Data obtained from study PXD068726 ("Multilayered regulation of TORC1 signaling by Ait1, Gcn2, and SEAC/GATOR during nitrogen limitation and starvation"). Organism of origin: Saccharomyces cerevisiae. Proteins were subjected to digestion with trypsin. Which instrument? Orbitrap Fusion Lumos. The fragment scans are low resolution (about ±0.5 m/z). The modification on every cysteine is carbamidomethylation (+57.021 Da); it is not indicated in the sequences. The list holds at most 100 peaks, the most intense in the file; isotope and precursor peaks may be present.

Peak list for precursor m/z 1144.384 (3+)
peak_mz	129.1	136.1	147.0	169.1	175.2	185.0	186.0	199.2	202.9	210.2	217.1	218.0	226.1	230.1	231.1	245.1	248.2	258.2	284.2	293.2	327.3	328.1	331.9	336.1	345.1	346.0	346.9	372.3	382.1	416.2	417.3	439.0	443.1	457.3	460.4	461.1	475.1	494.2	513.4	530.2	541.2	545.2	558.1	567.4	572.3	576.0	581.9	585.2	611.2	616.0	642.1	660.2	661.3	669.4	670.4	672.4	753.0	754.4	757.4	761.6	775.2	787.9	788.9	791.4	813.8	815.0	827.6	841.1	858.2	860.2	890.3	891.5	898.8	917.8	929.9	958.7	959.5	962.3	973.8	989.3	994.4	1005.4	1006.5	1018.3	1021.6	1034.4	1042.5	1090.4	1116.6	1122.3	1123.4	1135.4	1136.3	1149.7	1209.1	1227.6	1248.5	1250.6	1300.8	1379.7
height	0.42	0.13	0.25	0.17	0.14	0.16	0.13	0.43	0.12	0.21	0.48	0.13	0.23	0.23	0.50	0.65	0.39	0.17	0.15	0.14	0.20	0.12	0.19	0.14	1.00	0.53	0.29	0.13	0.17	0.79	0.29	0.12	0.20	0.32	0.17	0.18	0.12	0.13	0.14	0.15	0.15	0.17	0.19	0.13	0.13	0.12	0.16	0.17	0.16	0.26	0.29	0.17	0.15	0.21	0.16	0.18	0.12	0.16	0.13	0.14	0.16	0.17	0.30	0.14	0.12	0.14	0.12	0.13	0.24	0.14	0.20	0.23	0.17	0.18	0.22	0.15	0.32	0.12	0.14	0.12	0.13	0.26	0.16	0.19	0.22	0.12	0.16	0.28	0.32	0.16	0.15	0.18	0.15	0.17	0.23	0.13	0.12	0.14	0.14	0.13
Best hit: DEGDNKDEDDDEDDDDDDDDEDDDDEAPTK
Certainty: near certain
Modifications: none; Molecular formula: C127H179N33O79; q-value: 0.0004; Protein's organism: Saccharomyces cerevisiae; Measured neutral mass: 3430.130 Da
Peak labels: y1 (147.0), y2 (248.2), y3 (345.1), y4 (416.2), y5 (545.2), y6 (660.2), y7 (775.2), y8 (890.3), y9 (1005.4), b2 (245.1), b9 (1018.3), b10^2+ (567.4), b11 (1248.5), b18^2+ (1034.4), y1-H2O (129.1), y2-H2O (230.1), y2-NH3 (231.1), a2 (217.1), b20^2+ or y20^2+ (1149.7), y4 13C (417.3), y9 13C (1006.5)